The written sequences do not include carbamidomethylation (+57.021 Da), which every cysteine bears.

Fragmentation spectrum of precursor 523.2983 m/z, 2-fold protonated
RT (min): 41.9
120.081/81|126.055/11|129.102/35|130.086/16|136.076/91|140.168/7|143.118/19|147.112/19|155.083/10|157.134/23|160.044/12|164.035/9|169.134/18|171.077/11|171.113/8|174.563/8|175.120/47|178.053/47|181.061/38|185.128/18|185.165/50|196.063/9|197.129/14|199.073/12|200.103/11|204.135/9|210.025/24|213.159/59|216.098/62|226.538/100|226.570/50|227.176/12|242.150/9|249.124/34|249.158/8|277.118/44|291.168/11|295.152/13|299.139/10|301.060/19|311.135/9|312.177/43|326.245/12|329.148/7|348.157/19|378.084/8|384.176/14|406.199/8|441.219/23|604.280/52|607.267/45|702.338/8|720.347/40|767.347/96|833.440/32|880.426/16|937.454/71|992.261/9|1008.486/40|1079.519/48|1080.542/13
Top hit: VLLLGSGDSGK
Confidence in the match: near certain, 99%
Modified residues: none | Theoretical neutral mass: 1044.5815 Da | Matched intensity: 20% | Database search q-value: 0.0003 | Precursor neutral mass: 1044.582 Da | Stretches of unproven order: V1-L2, G5-G7
Ions assigned:
120.081/81 "none"|126.055/11 "none"|129.102/35 "y1-18"|130.086/16 "y1-17"|136.076/91 "none"|140.168/7 "none"|143.118/19 "none"|147.112/19 "y1"|155.083/10 "none"|157.134/23 "none"|160.044/12 "none"|164.035/9 "none"|169.134/18 "none"|171.077/11 "none"|171.113/8 "none"|174.563/8 "none"|175.120/47 "none"|178.053/47 "none"|181.061/38 "none"|185.128/18 "none"|185.165/50 "a2"|196.063/9 "none"|197.129/14 "none"|199.073/12 "none"|200.103/11 "none"|204.135/9 "y2"|210.025/24 "none"|213.159/59 "b2"|216.098/62 "none"|226.538/100 "none"|226.570/50 "none"|227.176/12 "none"|242.150/9 "none"|249.124/34 "none"|249.158/8 "none"|277.118/44 "none"|291.168/11 "y3"|295.152/13 "none"|299.139/10 "none"|301.060/19 "none"|311.135/9 "none"|312.177/43 "none"|326.245/12 "b3"|329.148/7 "none"|348.157/19 "none"|378.084/8 "none"|384.176/14 "none"|406.199/8 "y4"|441.219/23 "none"|604.280/52 "none"|607.267/45 "y7"|702.338/8 "y8-18"|720.347/40 "y8"|767.347/96 "none"|833.440/32 "y9"|880.426/16 "none"|937.454/71 "none"|992.261/9 "none"|1008.486/40 "none"|1079.519/48 "none"|1080.542/13 "none"

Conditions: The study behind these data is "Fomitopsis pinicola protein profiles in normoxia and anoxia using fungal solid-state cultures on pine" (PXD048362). Material from Fomitopsis pinicola was analysed. Cleavage enzyme: trypsin. The experiment used Orbitrap Exploris 480 as its mass spectrometer.